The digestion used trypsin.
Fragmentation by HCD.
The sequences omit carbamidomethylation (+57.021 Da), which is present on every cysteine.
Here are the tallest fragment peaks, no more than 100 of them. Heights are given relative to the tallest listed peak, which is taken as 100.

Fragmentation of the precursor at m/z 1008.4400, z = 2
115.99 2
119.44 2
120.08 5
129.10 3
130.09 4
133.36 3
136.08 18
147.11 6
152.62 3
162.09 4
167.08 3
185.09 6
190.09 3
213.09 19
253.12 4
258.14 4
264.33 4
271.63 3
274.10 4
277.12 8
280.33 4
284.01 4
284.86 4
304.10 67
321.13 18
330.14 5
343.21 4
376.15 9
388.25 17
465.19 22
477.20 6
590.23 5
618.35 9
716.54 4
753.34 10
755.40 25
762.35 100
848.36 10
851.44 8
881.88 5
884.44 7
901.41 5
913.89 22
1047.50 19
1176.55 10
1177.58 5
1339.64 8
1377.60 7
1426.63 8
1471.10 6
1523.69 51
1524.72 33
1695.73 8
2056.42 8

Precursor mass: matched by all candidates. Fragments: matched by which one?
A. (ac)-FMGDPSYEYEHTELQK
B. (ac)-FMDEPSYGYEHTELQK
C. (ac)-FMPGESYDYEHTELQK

The answer is A, (ac)-FMGDPSYEYEHTELQK. Looking at matched b and y ions, we get 16 for A, 10 for B and 10 for C.

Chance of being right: 0.99
Identified fragments:
- y12++, 762.35
- int. MGD, 304.10
- y12, 1523.69
- y6, 755.40
- y15++, 913.89
- y8, 1047.50
- int. DP, 213.09
- b2, 321.13
- imm(Y), 136.08
- y3, 388.25
- y14++, 848.36
- y12-H2O++, 753.34
- y9, 1176.55
- y5, 618.35
- y14, 1695.73
- y10, 1339.64
- y11, 1426.63
- y7, 884.44
- int. PS, 185.09
- int. PSYE, 477.20
- y1, 147.11
- b5, 590.23
- imm(F), 120.08
- a1, 162.09
- y2-NH3, 258.14
- y1-NH3, 130.09
- b1, 190.09
- int. PS-H2O, 167.08
- y1-H2O, 129.10